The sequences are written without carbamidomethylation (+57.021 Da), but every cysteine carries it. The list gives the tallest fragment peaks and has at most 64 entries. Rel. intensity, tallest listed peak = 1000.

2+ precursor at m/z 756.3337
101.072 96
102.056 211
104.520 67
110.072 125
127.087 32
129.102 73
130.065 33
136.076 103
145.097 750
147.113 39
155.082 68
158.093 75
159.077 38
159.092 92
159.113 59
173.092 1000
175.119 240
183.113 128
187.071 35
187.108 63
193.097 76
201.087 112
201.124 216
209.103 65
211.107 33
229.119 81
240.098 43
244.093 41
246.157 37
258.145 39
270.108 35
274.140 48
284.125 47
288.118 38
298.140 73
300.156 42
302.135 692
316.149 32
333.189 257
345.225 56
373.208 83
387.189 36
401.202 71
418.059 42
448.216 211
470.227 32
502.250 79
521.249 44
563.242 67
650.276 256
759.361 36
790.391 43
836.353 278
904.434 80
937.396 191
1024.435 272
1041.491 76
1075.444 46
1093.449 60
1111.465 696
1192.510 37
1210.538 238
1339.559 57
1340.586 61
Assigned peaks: 175.119 y1, 246.157 y2, 333.189 y3, 448.216 y4, 563.242 y5, 650.276 y6, 836.353 y7, 937.396 y8, 1024.435 y9, 1111.465 y10, 1210.538 y11, 173.092 b2, 302.135 b3, 401.202 b4, 158.093 y1-NH3, 1093.449 y10-H2O, 155.082 b2-H2O, 284.125 b3-H2O, 470.227 b5-H2O, 145.097 a2, 274.140 a3, 373.208 a4, 159.077 int. SA, 159.113 int. VS-CO, 187.108 int. VS, 201.087 int. AE, 201.124 int. EV-CO, 211.107 int. EV-H2O, 229.119 int. EV, 298.140 int. EVS-H2O, 300.156 int. AEV, 316.149 int. EVS, 387.189 int. AEVS, 102.056 immonium E, 159.092 immonium W
First choice: TAEVSSTWSDDSAR, 99%
Mods: none | Molecular formula: C61H94N18O27 | Calculated monoisotopic mass: 1510.6536 Da | Precursor error: -0.5 ppm | Share of listed intensity explained: 80% | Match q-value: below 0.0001 | Species: Bordetella bronchiseptica | Precursor neutral mass: 1510.653 Da

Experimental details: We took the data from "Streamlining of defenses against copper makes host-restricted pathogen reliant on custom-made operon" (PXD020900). Derived from Bordetella bronchiseptica. Sample conditions: material: cells; medium: Stainer-Scholte medium. The protein sample was treated with trypsin for digestion. Acquisition was done on Q Exactive.